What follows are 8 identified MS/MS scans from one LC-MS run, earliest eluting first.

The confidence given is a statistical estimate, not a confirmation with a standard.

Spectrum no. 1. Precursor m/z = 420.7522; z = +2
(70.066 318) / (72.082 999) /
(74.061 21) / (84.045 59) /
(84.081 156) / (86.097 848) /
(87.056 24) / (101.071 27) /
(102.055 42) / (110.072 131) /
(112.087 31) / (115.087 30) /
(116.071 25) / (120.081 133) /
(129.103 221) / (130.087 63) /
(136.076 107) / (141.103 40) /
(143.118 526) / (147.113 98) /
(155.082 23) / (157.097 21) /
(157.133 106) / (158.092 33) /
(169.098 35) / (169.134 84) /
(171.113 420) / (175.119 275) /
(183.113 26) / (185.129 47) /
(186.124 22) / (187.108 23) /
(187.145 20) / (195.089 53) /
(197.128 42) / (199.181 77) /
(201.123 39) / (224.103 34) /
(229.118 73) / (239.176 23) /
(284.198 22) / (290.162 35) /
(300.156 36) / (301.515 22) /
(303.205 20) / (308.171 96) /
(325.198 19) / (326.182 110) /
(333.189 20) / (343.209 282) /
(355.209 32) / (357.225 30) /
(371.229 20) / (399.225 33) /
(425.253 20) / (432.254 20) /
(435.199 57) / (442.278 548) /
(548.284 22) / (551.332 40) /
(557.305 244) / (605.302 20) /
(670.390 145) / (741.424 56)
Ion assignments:
m/z 70.066: P immonium
m/z 72.082: V immonium
m/z 86.097: L/I immonium
m/z 112.087: R-NH3 immonium
m/z 141.103: internal-PA-CO
m/z 143.118: a2
m/z 157.133: internal-AL-CO
m/z 158.092: y1-NH3
m/z 169.098: internal-PA
m/z 169.134: internal-VP-CO
m/z 171.113: b2
m/z 175.119: y1
m/z 185.129: internal-AL
m/z 197.128: internal-VP
m/z 201.123: internal-LD-CO
m/z 229.118: internal-LD
m/z 284.198: b3
m/z 300.156: internal-ALD
m/z 325.198: y3-H2O
m/z 326.182: y3-NH3
m/z 343.209: y3
m/z 371.229: a4
m/z 399.225: b4
m/z 425.253: y4-NH3
m/z 442.278: y4
m/z 557.305: y5
m/z 670.390: y6
m/z 741.424: y7
Candidate peptides:
- VALDVPAR 0.99
Formula: C37H65N11O11 | Explained intensity: 74% | Bonds covered: 6 of 7 | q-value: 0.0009 | Species: Streptomyces peucetius

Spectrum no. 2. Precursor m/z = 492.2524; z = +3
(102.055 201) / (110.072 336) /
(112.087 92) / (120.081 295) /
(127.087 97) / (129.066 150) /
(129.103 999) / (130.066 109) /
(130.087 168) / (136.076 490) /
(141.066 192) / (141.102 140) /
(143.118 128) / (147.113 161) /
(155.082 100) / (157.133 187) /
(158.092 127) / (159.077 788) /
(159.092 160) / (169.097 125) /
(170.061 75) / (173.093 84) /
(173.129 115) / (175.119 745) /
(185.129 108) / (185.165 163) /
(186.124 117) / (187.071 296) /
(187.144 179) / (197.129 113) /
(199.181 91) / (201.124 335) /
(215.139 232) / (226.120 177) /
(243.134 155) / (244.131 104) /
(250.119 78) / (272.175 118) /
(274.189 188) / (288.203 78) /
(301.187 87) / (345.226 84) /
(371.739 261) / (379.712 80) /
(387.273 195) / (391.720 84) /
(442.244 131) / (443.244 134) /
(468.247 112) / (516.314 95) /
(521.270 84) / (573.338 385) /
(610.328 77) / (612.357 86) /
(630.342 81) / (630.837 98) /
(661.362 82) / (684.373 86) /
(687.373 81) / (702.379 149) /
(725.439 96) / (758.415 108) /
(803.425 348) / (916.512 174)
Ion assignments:
m/z 102.055: E immonium
m/z 112.087: R-NH3 immonium
m/z 158.092: y1-NH3
m/z 159.077: a2
m/z 175.119: y1
m/z 187.071: b2
m/z 274.189: y2
m/z 387.273: y3
m/z 516.314: y4
m/z 573.338: y5
m/z 684.373: y6-H2O
m/z 702.379: y6
m/z 803.425: y7
m/z 916.512: y8
Candidate peptides:
- DAEDKLTEGELVR 0.99
Formula: C61H103N17O25 | Explained intensity: 33% | Bonds covered: 9 of 12 | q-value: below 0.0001 | Species: Streptomyces peucetius

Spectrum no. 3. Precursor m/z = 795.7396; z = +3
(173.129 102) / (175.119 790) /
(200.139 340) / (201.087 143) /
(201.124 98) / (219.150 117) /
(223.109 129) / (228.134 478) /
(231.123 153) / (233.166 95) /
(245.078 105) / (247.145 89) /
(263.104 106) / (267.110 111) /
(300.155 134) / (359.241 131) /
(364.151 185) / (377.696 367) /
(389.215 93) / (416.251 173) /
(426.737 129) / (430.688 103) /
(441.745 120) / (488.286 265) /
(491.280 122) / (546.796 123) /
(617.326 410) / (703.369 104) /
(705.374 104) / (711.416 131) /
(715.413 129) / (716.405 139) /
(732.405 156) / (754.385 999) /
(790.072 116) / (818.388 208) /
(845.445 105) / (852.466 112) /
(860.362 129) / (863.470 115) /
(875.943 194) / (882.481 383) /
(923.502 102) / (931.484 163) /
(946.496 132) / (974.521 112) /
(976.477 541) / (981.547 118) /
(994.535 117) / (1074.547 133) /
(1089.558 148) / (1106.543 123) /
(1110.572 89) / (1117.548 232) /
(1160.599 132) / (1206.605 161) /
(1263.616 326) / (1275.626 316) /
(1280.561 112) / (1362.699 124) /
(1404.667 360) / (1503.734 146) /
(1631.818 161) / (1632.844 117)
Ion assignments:
m/z 175.119: y1
m/z 219.150: a2
m/z 245.078: internal-DE
m/z 247.145: b2
m/z 267.110: internal-HE
m/z 300.155: internal-DLA
m/z 377.696: y6(2+)
m/z 389.215: y3
m/z 441.745: y7(2+)
m/z 488.286: y4
m/z 491.280: y8(2+)
m/z 546.796: y9-H2O(2+)
m/z 617.326: y5
m/z 705.374: y12(2+)
m/z 732.405: b6
m/z 754.385: y6
m/z 790.072: p-NH3(3+)
m/z 875.943: b15-H2O(2+)
m/z 882.481: y7
m/z 976.477: b8
m/z 981.547: y8
m/z 1089.558: b9
m/z 1160.599: b10
m/z 1275.626: b11
m/z 1404.667: b12
m/z 1503.734: b13
m/z 1631.818: b14
Candidate peptides:
- VFLRTDEDLADEVKHEVVDR 0.99
Formula: C103H165N29O36 | Explained intensity: 55% | Bonds covered: 13 of 19 | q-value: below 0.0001

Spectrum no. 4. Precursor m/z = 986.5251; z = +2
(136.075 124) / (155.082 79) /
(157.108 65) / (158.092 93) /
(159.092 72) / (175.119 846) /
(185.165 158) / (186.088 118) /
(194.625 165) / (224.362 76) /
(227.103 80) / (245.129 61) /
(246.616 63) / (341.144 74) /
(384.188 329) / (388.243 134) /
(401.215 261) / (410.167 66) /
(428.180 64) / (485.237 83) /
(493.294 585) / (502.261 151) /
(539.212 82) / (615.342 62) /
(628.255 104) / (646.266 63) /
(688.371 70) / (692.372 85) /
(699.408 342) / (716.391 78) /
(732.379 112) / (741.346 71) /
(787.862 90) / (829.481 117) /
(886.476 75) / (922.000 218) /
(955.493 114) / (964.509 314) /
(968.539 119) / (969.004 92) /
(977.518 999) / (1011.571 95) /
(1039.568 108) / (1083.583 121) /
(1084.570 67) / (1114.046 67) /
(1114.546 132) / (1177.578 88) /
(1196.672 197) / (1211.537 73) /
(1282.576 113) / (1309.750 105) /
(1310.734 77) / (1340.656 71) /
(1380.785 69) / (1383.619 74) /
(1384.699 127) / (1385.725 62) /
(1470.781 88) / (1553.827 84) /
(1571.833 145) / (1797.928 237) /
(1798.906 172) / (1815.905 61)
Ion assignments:
m/z 157.108: y1-H2O
m/z 158.092: y1-NH3
m/z 175.119: y1
m/z 227.103: internal-PE
m/z 341.144: b4-H2O
m/z 384.188: y3-NH3
m/z 401.215: y3
m/z 428.180: b5-H2O
m/z 485.237: y4-NH3
m/z 502.261: y4
m/z 615.342: y5
m/z 628.255: b7-H2O
m/z 646.266: b7
m/z 699.408: y12(2+)
m/z 716.391: y6
m/z 741.346: b8-H2O
m/z 829.481: y7
m/z 886.476: y16(2+)
m/z 922.000: y17(2+)
m/z 968.539: y8-NH3
m/z 977.518: p-H2O(2+)
m/z 1083.583: y9-NH3
m/z 1196.672: y10-NH3
m/z 1309.750: y11-NH3
m/z 1340.656: b13-NH3
m/z 1380.785: y12-NH3
m/z 1470.781: b14
m/z 1553.827: b15-H2O
m/z 1571.833: b15
m/z 1797.928: b17
Candidate peptides:
- EAGTSEAIIDRLTLTPER 0.99
Formula: C83H142N24O31 | Explained intensity: 58% | Bonds covered: 10 of 17 | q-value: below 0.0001 | Species: Streptomyces peucetius

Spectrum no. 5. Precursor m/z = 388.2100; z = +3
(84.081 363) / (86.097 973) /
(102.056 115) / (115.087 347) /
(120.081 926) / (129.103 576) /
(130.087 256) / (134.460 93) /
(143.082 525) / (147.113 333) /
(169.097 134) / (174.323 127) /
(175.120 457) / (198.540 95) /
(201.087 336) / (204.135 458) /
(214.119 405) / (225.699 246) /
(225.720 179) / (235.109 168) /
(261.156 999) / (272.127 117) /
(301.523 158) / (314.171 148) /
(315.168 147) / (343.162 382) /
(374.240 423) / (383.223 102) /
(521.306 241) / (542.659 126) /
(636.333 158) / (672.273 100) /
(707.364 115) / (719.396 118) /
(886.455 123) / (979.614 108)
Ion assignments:
m/z 84.081: K-NH3 immonium
m/z 86.097: L/I immonium
m/z 102.056: E immonium
m/z 115.087: a2
m/z 120.081: F immonium
m/z 129.103: y1-H2O
m/z 130.087: y1-NH3
m/z 143.082: b2
m/z 147.113: y1
m/z 201.087: internal-AE
m/z 204.135: y2
m/z 214.119: b3
m/z 261.156: y3
m/z 272.127: internal-AAE
m/z 314.171: internal-AEI
m/z 315.168: a4
m/z 343.162: b4
m/z 374.240: y4
m/z 521.306: y5
m/z 636.333: y6
m/z 707.364: y7
Candidate peptides:
- AAAEIADFLGGK 0.99
Formula: C52H83N13O17 | Explained intensity: 78% | Bonds covered: 10 of 11 | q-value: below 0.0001 | Species: Streptomyces peucetius

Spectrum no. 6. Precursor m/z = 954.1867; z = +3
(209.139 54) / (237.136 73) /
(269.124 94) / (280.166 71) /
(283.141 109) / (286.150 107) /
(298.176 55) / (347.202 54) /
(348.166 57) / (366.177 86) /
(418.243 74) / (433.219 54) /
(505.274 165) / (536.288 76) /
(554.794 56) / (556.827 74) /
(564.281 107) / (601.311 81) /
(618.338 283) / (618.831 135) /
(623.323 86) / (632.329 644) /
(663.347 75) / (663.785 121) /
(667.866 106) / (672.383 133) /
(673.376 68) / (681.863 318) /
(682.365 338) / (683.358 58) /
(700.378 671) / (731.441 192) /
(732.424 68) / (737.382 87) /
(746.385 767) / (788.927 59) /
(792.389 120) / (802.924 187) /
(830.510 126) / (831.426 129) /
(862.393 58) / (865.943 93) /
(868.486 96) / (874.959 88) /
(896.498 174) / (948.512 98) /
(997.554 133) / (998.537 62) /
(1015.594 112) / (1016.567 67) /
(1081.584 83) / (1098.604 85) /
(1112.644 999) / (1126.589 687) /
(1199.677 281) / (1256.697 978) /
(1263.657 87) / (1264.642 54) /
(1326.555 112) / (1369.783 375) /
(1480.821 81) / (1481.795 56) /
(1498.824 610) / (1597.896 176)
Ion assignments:
m/z 209.139: internal-HV-CO
m/z 237.136: internal-HV
m/z 269.124: b2-NH3
m/z 280.166: internal-PVT-H2O
m/z 283.141: internal-PGQ
m/z 286.150: b2
m/z 298.176: internal-PVT
m/z 347.202: y3
m/z 348.166: internal-EHV-H2O
m/z 366.177: internal-EHV
m/z 418.243: y4
m/z 433.219: b3
m/z 505.274: y5
m/z 554.794: b10-H2O(2+)
m/z 556.827: y11(2+)
m/z 564.281: internal-PVTEH
m/z 601.311: b5
m/z 623.323: b11-H2O(2+)
m/z 632.329: b11(2+)
m/z 663.347: internal-PVTEHV
m/z 672.383: a6
m/z 681.863: b12(2+)
m/z 682.365: b6-H2O
m/z 683.358: b6-NH3
m/z 700.378: b6
m/z 731.441: y7
m/z 737.382: b13-H2O(2+)
m/z 746.385: b13(2+)
m/z 802.924: b14(2+)
m/z 830.510: y8
m/z 865.943: b16-H2O(2+)
m/z 874.959: b16(2+)
m/z 896.498: b8
m/z 948.512: p-NH3(3+)
m/z 997.554: b9
m/z 1015.594: y10
m/z 1112.644: y11
m/z 1126.589: b10
m/z 1199.677: y12
m/z 1256.697: y13
m/z 1263.657: b11
m/z 1369.783: y14
m/z 1480.821: y15-H2O
m/z 1481.795: y15-NH3
m/z 1498.824: y15
m/z 1597.896: y16
Candidate peptides:
- ERFPAVPVTEHVEIGSPGQVLLSAATR 0.99
Formula: C127H206N36O39 | Explained intensity: 85% | Bonds covered: 19 of 26 | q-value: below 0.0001

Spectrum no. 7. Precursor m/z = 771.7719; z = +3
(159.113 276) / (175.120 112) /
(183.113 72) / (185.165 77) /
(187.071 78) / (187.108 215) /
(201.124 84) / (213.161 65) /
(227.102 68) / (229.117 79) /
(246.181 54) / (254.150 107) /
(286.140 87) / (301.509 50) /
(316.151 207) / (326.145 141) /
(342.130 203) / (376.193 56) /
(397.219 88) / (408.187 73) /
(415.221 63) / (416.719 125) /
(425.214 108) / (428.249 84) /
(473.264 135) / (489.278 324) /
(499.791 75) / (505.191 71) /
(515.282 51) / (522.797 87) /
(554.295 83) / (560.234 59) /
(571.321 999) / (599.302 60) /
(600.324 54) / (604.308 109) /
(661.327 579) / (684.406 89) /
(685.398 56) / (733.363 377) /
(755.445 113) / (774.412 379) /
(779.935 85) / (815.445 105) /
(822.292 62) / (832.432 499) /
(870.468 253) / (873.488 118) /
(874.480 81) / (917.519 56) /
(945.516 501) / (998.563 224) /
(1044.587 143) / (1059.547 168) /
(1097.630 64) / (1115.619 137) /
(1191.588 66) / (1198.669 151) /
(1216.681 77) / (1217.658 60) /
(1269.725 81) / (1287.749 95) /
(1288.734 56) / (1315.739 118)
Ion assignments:
m/z 183.113: internal-TV-H2O
m/z 185.165: internal-VI-CO
m/z 187.071: internal-DA
m/z 201.124: internal-TV
m/z 213.161: internal-VI
m/z 246.181: y2
m/z 286.140: internal-IGD
m/z 326.145: internal-PGGN
m/z 416.719: b8(2+)
m/z 425.214: internal-PGGNV
m/z 428.249: internal-KDAI
m/z 473.264: b9(2+)
m/z 499.791: y10(2+)
m/z 522.797: b10(2+)
m/z 554.295: y6-NH3
m/z 571.321: y6
m/z 600.324: b6-H2O
m/z 684.406: y7
m/z 733.363: b7
m/z 755.445: y8
m/z 779.935: b15(2+)
m/z 815.445: b16(2+)
m/z 832.432: b8
m/z 870.468: y9
m/z 917.519: a9
m/z 945.516: b9
m/z 998.563: y10
m/z 1044.587: b10
m/z 1097.630: y11
m/z 1115.619: b11
m/z 1198.669: y12
m/z 1216.681: b12
m/z 1269.725: y13
m/z 1287.749: a13
m/z 1315.739: b13
Candidate peptides:
- RYAGIGDVIVATVKDAIPGGNVK 0.99
Formula: C103H173N29O31 | Explained intensity: 59% | Bonds covered: 12 of 22 | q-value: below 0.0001 | Species: Streptomyces peucetius

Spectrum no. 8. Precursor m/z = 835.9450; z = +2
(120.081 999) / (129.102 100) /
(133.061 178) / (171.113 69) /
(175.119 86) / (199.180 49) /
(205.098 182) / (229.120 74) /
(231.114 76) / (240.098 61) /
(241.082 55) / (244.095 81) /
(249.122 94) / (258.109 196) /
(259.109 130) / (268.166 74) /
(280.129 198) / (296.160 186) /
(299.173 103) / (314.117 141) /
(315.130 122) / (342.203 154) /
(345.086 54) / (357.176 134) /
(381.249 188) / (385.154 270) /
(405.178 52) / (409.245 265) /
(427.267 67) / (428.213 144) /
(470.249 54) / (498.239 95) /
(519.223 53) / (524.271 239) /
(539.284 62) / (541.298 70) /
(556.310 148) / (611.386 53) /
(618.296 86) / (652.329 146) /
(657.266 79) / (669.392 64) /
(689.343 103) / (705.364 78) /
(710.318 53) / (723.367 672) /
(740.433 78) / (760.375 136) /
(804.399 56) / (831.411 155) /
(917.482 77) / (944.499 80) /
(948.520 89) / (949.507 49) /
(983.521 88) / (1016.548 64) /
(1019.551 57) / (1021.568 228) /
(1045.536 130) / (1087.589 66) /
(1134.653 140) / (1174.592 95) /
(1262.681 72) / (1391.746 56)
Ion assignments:
m/z 120.081: F immonium
m/z 133.061: y2
m/z 171.113: internal-GL
m/z 205.098: internal-FG
m/z 229.120: internal-LD
m/z 240.098: internal-QE-H2O
m/z 244.095: internal-DQ
m/z 258.109: internal-QE
m/z 268.166: a3
m/z 280.129: y3
m/z 296.160: b3
m/z 299.173: internal-GLQ
m/z 315.130: internal-DQA
m/z 342.203: internal-LLD
m/z 357.176: internal-LDQ
m/z 381.249: a4
m/z 405.178: internal-QEF
m/z 409.245: b4
m/z 427.267: internal-KGLQ
m/z 428.213: internal-LDQA
m/z 519.223: y5-H2O
m/z 524.271: b5
m/z 652.329: b6
m/z 705.364: b7-H2O
m/z 723.367: b7
m/z 948.520: y9
m/z 1019.551: y10
m/z 1021.568: b10
m/z 1134.653: b11
m/z 1391.746: b13
Candidate peptides:
- [-17.0265]-QALLDQALKGLQEFGG 0.99
Formula: C75H119N19O24 | Explained intensity: 63% | Bonds covered: 9 of 15 | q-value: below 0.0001 | Species: Streptomyces peucetius

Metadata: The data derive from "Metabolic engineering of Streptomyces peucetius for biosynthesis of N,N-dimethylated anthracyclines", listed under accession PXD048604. Taxonomy: Streptomyces peucetius subsp. caesius. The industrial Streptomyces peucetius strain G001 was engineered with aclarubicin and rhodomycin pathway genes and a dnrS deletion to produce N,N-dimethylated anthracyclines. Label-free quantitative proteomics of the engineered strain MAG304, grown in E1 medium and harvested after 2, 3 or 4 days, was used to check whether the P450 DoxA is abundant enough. Protease used: trypsin. Instrument = Q Exactive HF; fragmentation = HCD.